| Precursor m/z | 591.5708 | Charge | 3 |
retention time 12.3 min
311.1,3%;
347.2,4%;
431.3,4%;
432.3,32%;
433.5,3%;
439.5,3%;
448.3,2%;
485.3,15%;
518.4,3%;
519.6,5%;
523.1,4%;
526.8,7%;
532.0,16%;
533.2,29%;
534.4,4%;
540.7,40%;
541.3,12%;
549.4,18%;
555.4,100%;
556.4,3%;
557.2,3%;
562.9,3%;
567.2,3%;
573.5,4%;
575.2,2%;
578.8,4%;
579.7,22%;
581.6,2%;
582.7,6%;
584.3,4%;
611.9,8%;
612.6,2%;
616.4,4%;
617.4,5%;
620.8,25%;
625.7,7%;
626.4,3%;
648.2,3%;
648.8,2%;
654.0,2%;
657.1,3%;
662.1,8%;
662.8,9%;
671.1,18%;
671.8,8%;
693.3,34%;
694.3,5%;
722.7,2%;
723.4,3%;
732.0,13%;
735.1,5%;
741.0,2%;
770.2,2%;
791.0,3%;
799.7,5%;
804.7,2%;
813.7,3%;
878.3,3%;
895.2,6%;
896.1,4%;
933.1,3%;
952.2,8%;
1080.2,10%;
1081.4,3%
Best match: FYAHESC[Carbamidomethyl]GQC[Carbamidomethyl]TPC[Carbamidomethyl]R - 0.99
Chemical formula: C72H105N23O24S3
Precursor mass error: +2.3 ppm
Matched intensity: 47%
Bonds covered: 9 of 13
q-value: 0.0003
Protein: NADH dehydrogenase (Quinone) (Amuc_1612, B2ULY8)
Residues: 367-380
What each peak is:
311.1	b2
432.3	y3
433.5	y3 13C
519.6	y8^2
532.0	b9-H2O^2 or b9-NH3^2
533.2	y4
534.4	y4 13C
540.7	b9^2
620.8	b10^2
648.2	b5
671.1	b11^2
693.3	y5
694.3	y5 13C
732.0	y12^2
735.1	b6
799.7	b13^2
878.3	y7
895.2	b7
896.1	b7 13C
952.2	b8
1080.2	b9
1081.4	b9 13C

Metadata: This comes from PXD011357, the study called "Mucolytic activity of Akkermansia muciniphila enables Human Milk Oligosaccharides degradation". Sample organism: Akkermansia muciniphila ATCC BAA-835. The sample: strain: Muc T (ATCC BAA-835); material: cells; genotype: wild type; medium: basal medium with 0.5% purified mucin; time: 15 h. Protease for the digest: trypsin. Instrument used: LTQ Orbitrap. Fragmentation used: CID. Low-resolution MS/MS; allow 0.5 m/z on fragment masses.